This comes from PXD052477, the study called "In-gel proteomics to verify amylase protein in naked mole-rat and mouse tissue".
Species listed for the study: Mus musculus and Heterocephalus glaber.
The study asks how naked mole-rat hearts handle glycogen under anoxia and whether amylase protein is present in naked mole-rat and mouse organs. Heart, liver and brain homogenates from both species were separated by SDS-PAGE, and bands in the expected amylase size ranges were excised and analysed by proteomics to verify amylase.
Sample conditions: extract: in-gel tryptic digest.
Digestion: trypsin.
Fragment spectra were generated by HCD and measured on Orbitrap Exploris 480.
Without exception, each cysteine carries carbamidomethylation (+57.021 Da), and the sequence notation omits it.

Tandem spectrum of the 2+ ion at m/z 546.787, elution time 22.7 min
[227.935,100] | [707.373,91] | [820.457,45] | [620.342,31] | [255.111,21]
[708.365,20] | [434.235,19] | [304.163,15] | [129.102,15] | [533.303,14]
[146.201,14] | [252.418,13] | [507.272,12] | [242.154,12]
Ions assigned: y(7)+ (707.373), y(8)+ (820.457), y(6)+ (620.342), b(3)-H2O+ (255.111), y(4)+ (434.235), y(5)+ (533.303)
Best match: NGTLSSVTSAR
ID confidence: 99%
Backbone bonds with an ion: 5 of 10; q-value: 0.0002; Residues the ladder does not order: N1-T3, T8-R11